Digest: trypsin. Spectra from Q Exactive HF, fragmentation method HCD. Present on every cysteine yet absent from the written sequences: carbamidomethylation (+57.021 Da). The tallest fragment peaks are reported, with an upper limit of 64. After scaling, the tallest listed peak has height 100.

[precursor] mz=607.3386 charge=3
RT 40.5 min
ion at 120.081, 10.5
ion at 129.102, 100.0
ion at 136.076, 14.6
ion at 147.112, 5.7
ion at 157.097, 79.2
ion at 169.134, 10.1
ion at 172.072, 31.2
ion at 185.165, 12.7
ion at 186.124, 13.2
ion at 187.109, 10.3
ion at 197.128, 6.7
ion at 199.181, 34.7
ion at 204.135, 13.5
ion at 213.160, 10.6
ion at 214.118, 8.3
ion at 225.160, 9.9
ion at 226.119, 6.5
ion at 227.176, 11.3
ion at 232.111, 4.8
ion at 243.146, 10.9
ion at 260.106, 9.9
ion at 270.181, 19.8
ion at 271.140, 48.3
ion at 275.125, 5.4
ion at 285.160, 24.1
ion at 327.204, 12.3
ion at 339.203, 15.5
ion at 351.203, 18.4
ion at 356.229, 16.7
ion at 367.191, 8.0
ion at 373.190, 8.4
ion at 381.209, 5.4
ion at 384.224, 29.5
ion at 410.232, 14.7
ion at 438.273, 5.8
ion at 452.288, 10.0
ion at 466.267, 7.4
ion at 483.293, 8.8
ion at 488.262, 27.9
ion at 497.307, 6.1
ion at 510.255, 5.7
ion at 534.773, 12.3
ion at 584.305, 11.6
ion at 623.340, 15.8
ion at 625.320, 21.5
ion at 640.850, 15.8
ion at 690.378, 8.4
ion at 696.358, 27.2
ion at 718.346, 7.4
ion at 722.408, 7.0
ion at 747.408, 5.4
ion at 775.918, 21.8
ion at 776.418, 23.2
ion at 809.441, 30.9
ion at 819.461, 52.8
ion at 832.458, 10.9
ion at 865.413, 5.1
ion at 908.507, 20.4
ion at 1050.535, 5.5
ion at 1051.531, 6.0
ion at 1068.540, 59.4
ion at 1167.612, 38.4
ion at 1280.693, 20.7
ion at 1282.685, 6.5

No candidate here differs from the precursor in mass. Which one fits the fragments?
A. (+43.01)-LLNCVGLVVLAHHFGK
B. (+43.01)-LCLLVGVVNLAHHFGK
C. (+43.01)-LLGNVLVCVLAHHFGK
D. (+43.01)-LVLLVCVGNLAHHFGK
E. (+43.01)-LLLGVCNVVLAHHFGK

Final answer: C, (+43.01)-LLGNVLVCVLAHHFGK. Matched fragment ions of the b and y series: 13 for A, 9 for B, 21 for C, 9 for D and 12 for E.

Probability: 85%
Peaks accounted for:
147.112  y1
204.135  y2
351.203  y3
488.262  y4
625.320  y5
696.358  y6
809.441  y7
908.507  y8
1068.540  y9
534.773  y9 2+
1167.612  y10
584.305  y10 2+
1280.693  y11
640.850  y11 2+
690.378  y12 2+
747.408  y13 2+
775.918  y14 2+
832.458  y15 2+
157.097  b1
270.181  b2
327.204  b3
186.124  y2-H2O
187.109  y2-NH3
129.102  a1
172.072  int GN
185.165  int VL-CO
213.160  int VL
214.118  int NV
232.111  int VC-CO
260.106  int VC
271.140  int GNV
275.125  int HH
373.190  int LVC
384.224  int LGNV
120.081  imm(F)
776.418  y14 2+ isotope